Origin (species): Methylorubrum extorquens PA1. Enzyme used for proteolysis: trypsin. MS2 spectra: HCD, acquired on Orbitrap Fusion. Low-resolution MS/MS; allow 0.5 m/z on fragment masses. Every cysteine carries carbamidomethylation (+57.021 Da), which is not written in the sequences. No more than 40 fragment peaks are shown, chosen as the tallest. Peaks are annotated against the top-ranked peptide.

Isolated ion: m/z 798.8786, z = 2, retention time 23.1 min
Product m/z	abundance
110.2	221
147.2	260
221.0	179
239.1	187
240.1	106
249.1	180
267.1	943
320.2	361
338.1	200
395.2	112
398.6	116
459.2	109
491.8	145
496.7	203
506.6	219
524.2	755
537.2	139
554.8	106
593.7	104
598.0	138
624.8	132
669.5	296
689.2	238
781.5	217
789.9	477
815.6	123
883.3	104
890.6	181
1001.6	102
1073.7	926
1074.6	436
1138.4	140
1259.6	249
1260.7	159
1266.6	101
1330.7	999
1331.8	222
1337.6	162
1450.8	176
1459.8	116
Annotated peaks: {"y1 +K": 147.2, "y4 +QAL": 459.2, "y6 +TE": 689.2, "y10": 1073.7, "y10^2": 537.2, "y12 +GE": 1259.6, "y13 +A": 1330.7, "y14 +E": 1459.8, "b2 +HE": 267.1, "b3 +A": 338.1, "b4 +G": 395.2, "b5 +E": 524.2, "b11": 1138.4, "b12 +Q": 1266.6, "b13 +A": 1337.6, "b13^2": 669.5, "b14 +L": 1450.8, "b2-H2O": 249.1, "b3-H2O": 320.2, "a2": 239.1, "precursor-H2O^2": 789.9, "y10 M+1": 1074.6, "y12 M+1": 1260.7, "y13 M+1": 1331.8}
Suggested sequence: HEAGEPDTATEQALK [almost certain, 99%]
Elemental formula: C66H105N19O27
Monoisotopic mass: 1595.7427 Da
Explained intensity: 77%
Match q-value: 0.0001
Residues the ladder does not order: P6-A9, T10-E11